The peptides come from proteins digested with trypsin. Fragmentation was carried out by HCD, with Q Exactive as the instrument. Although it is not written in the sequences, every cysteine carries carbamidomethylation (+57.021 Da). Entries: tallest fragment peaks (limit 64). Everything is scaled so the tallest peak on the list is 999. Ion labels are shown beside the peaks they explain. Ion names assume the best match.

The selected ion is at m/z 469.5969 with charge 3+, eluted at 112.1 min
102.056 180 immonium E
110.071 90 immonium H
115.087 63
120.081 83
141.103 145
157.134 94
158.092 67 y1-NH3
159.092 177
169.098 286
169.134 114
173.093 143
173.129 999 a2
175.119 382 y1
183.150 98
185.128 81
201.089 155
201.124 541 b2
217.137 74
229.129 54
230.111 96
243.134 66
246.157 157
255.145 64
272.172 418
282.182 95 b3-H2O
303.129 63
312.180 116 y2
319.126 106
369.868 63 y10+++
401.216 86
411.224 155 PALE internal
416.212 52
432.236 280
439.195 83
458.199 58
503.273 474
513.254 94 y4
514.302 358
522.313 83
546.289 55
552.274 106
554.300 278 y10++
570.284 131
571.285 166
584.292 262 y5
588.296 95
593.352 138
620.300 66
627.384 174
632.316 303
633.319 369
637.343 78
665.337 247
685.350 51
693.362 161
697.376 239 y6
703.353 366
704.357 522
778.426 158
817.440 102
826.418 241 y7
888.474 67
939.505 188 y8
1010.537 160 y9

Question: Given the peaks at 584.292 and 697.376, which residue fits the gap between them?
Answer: The separation is 113.084, consistent with leucine or isoleucine (L/I) at residue mass 113.084.

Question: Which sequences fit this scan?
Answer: SIVPALEIANSHR, 0.99